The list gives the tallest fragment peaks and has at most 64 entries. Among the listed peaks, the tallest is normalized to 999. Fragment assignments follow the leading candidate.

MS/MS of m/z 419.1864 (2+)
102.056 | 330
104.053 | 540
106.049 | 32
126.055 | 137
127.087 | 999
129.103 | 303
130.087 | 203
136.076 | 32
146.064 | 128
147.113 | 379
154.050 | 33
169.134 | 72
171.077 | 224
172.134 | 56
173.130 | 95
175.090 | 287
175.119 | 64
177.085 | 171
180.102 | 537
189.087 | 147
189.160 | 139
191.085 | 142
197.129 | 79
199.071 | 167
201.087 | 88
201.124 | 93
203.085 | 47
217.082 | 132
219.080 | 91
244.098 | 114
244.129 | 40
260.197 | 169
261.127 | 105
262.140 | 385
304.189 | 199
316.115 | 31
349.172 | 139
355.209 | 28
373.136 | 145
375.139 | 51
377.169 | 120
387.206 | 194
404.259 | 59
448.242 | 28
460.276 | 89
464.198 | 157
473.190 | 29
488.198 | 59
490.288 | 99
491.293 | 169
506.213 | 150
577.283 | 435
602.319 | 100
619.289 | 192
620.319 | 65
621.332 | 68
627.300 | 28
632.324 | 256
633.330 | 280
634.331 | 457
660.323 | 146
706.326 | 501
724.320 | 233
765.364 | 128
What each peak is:
147.113 → y1 +K
262.140 → y2 +D
377.169 → y3 +D
506.213 → y4 +E
619.289 → y5 +L
706.326 → y6 +S
219.080 → b2 +MS
129.103 → y1-H2O
130.087 → y1-NH3
244.129 → y2-H2O
488.198 → y4-H2O
191.085 → a2
473.190 → internal LEDD
102.056 → immonium E
104.053 → immonium M
Putative peptide: MSLEDDK (prob. 0.99)
Molecular formula: C33H56N8O15S | Mass error: -0.4 ppm | Matched intensity: 31% | Bonds covered: 6 of 6 | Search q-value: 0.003 | Source protein: ATP-dependent RNA helicase DHX29 (DHX29, A0A8V0YU49) | Residues: 1351-1357 | Neutral mass: 836.358 Da

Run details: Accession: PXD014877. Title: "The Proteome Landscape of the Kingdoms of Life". Conditions of this sample: organism: Gallus gallus; fraction: high-pH fraction 7. The proteins had been digested by trypsin. Instrument = Q Exactive; fragmentation = HCD.